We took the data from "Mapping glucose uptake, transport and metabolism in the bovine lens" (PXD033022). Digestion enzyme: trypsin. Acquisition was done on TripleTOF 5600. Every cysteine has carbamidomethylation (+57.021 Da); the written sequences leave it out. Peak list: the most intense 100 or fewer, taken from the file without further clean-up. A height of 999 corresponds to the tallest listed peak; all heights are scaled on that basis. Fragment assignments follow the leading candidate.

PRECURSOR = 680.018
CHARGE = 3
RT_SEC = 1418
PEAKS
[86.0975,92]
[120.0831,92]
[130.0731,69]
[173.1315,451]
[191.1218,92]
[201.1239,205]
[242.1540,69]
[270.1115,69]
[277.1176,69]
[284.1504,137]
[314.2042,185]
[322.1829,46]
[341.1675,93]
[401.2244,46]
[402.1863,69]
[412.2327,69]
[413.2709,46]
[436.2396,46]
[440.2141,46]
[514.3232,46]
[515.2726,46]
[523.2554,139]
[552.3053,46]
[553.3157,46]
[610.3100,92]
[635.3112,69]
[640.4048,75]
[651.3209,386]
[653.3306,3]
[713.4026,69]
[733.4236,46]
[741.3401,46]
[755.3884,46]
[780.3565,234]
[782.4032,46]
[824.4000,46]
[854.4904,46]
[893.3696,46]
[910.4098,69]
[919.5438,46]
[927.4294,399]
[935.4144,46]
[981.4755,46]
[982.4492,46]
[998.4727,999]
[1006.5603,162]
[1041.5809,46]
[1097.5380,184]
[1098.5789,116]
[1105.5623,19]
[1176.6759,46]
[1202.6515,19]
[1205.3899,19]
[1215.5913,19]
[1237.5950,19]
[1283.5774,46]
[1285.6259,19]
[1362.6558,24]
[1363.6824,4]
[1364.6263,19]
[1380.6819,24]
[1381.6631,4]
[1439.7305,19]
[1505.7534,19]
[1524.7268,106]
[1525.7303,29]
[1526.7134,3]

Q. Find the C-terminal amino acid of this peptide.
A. It is arginine (R).

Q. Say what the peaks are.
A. 322.18 y2 +FR, 523.26 y4 +SN, 651.32 y5 +Q, 780.36 y6 +E, 927.43 y7 +F, 998.47 y8 +A, 1097.54 y9 +V, 1380.68 y11 +PW, 1524.73 y13 +SG, 201.12 b2 +SI, 314.20 b3 +I, 413.27 b4 +V, 514.32 b5 +T, 910.41 y7-NH3, 1362.66 y11-H2O, 173.13 a2, 277.12 int FE, 86.10 Imm-L/I, 120.08 Imm-F, 1525.73 y13+i

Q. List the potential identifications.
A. SIIVTSGPWVAFEQSNFR [secure]

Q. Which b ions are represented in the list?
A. b2, b3, b4 and b5.

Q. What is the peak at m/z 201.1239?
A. m/z 201.1239 is due to b2, that is, the first 2 residues (SI), charge 1+.

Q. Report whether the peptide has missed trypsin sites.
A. No.